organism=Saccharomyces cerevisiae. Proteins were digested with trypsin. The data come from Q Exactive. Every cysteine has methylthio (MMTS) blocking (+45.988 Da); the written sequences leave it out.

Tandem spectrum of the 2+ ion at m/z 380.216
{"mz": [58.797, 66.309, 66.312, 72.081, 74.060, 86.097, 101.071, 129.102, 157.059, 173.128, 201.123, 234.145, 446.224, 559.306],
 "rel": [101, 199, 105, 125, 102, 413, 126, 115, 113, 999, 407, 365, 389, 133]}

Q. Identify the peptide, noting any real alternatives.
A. TVLPDSK
Certainty: probable, 95%

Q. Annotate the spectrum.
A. [(234.145, "y2"), (446.224, "y4"), (559.306, "y5"), (201.123, "b2"), (129.102, "y1-H2O"), (74.060, "a1"), (173.128, "a2"), (72.081, "imm(V)"), (86.097, "imm(L/I)")]

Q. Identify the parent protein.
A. Nucleolar protein 12 (NOP12, Q08208), residues 43 to 49.

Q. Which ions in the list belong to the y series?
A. y2, y4 and y5.

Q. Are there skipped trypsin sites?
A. Zero missed sites.

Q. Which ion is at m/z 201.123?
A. What appears at m/z 201.123 is b2, namely the first 2 residues (TV), charge 1+.